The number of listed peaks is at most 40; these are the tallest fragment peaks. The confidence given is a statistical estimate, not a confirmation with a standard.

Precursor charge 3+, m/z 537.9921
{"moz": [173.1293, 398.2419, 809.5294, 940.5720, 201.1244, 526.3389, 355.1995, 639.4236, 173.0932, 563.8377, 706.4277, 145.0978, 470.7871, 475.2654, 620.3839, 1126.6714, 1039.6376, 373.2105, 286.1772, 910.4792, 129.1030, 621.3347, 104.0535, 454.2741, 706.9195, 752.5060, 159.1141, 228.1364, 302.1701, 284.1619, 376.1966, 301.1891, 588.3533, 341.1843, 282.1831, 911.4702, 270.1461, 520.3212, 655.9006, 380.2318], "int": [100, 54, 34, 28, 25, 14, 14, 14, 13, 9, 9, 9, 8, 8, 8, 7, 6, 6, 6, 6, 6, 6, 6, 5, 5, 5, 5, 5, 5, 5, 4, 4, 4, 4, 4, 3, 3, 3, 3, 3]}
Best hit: SITALSVMGLIKPPGK
P(correct): 0.99
Alternative assignments: none found
Modifications: none | Chemical formula: C73H130N18O20S | Precursor error: +7.1 ppm | Share of listed intensity explained: 87% | Bond coverage: 12 of 15 | Source protein: ABC transporter (DEACI_2836, A0A8S0VXQ4) | Order not shown by the fragments: S1-I2, P14-K16
Fragment annotation:
301.1891	y3
398.2419	y4
526.3389	y5
639.4236	y6
752.5060	y7
809.5294	y8
940.5720	y9
470.7871	y9++
1039.6376	y10
520.3212	y10++
1126.6714	y11
563.8377	y11++
620.3839	y12++
655.9006	y13++
706.4277	y14++
201.1244	b2
302.1701	b3
373.2105	b4
129.1030	y1-H2O
380.2318	y4-H2O
284.1619	b3-H2O
355.1995	b4-H2O
173.1293	a2
145.0978	int TA-CO
173.0932	int TA
286.1772	int ITA
104.0535	Imm-M

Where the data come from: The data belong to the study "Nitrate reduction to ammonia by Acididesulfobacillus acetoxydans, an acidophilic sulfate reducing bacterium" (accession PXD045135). The specimen is from Acididesulfobacillus acetoxydans. Recorded for this sample: strain: DSM 29876; material: cells; medium: anoxic basal medium with glycerol and yeast extract; time: mid-exponential phase; treatment: nitrate as electron acceptor (20 mM nitrate). The proteins underwent trypsin digestion. Acquisition: HCD on Orbitrap Exploris 480.